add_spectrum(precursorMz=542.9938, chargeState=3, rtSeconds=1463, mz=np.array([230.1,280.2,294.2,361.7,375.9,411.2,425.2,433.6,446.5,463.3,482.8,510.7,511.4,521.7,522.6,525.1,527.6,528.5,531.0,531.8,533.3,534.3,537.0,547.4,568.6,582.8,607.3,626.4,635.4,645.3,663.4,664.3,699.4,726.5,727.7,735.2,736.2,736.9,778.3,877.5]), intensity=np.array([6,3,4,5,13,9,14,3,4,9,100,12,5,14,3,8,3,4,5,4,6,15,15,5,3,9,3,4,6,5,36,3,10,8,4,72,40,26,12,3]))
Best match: (tmt)-K(tmt)YVDEASK(tmt)
How sure: 0.99
Runners-up: none
Calculated mass: 1625.9597 Da | Error: -0.1 ppm | Share of listed intensity explained: 48% | Protein match: Small ribosomal subunit protein uS9 (RPS16, P62249) | Taxon: Homo sapiens | Precursor neutral mass: 1625.960 Da
Labelled peaks:
482.8,b4^2+
663.4,y4
537.0,prec-18^3+
534.3,y3
425.2,b3^2+
375.9,b2^2+
778.3,y5
582.8,b6^2+
463.3,y2
645.3,y4-18
547.4,b5^2+
626.4,b7^2+
294.2,b1^2+
664.3,y4 isotope
877.5,y6

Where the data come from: Sample: Homo sapiens. The sample: run type: fraction series; strain: Jurkat; material: cells; health: T-cell acute lymphoblastic leukemia cell line; time: 4 hours; tmt channels: vehicle (DMSO) x3, ALV1 1 µM, ALV2 1 µM; fraction: 1. The digestion used trypsin. Mass spectrometer: Orbitrap Fusion Lumos. Fragmentation method: CID. Low-resolution MS/MS; allow 0.5 m/z on fragment masses.